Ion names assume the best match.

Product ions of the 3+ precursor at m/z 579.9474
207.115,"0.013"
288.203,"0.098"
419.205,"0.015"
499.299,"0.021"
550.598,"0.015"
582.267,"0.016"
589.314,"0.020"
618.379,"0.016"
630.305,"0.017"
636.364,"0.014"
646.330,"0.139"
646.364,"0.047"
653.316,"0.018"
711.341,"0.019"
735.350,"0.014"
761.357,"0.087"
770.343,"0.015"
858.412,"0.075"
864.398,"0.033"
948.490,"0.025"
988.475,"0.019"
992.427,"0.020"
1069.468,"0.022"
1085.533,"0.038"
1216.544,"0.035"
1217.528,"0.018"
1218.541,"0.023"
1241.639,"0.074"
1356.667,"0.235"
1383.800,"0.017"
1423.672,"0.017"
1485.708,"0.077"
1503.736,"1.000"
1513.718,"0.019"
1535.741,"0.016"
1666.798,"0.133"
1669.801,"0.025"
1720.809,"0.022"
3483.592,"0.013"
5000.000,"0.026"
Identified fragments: 1503.736 = y12; 1356.667 = y11; 646.330 = y5; 1666.798 = y13; 288.203 = y2; 761.357 = y6; 1241.639 = y10; 1085.533 = y9; 864.398 = b7; 589.314 = y4; 988.475 = y8; 582.267 = int YFDR; 419.205 = int FDR; 207.115 = a2
Rank 1: AYFDRPNIDGWDIR (confidence 99%)
PTMs: none
Formula: C79H112N22O23
Theoretical neutral mass: 1736.8271 Da
Error: -3.8 ppm
Backbone bonds with an ion: 11 of 13
Observed mass: 1736.820 Da
Residues the ladder does not order: W11-D12, I13-R14

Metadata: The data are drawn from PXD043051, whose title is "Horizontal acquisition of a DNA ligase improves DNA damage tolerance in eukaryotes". Species: Adineta vaga. Bdelloid rotifer Adineta vaga was exposed to X-ray radiation and its soluble proteome was compared with non-irradiated animals at several times after irradiation. The aim was to find proteins induced by ionizing radiation, such as a horizontally acquired DNA ligase. Experimental condition: material: whole animal soluble protein extract. Enzymatic digestion was performed using trypsin. For these measurements the instrument was timsTOF Pro.